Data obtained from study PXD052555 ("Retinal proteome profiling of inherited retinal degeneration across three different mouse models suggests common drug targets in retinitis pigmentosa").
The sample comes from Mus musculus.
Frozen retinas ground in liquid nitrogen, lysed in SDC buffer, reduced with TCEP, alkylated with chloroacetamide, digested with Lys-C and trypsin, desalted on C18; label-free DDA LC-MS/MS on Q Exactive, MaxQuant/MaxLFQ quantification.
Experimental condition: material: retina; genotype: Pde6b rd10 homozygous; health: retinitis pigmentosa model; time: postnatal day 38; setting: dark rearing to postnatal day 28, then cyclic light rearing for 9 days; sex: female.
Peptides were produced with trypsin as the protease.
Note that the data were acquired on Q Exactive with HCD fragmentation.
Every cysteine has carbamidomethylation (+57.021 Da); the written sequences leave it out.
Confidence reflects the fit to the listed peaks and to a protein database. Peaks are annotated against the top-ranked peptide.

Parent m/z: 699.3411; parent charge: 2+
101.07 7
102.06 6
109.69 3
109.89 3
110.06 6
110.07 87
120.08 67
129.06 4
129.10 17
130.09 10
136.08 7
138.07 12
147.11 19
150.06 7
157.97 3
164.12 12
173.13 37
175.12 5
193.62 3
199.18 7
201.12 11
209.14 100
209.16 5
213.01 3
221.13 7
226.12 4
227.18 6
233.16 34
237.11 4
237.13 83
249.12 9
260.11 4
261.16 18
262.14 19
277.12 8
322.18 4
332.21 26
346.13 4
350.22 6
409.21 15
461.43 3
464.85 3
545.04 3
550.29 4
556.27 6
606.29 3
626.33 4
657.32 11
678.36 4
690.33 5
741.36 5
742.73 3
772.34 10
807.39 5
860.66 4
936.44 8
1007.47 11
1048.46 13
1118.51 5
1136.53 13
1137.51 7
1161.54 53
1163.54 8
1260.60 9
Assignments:
147.11 → y1+
262.14 → y2+
409.21 → y3+
556.27 → y4+
657.32 → y5+
772.34 → y6+
1048.46 → y8+
1161.54 → y9+
1260.60 → y10+
237.13 → b2+
350.22 → b3+
626.33 → b5+
741.36 → b6+
1136.53 → b9+
129.10 → y1-H2O+
130.09 → y1-NH3+
332.21 → b3-H2O+
209.14 → a2+
690.33 → precursor-H2O++
221.13 → internal TF-CO
233.16 → internal LF-CO
249.12 → internal TF
261.16 → internal LF
277.12 → internal FE
346.13 → internal EDT
102.06 → E immonium
110.07 → H immonium
120.08 → F immonium
Sequences that fit: {"HVLFEDTFFDK": "99%"}
Mods: none
Formula: C67H92N14O19
Theoretical neutral mass: 1396.6663 Da
Error: +1.0 ppm
Explained intensity: 75%
Cleavages seen: 9 of 10
Species: Mus musculus
Stretches of unproven order: F4-E5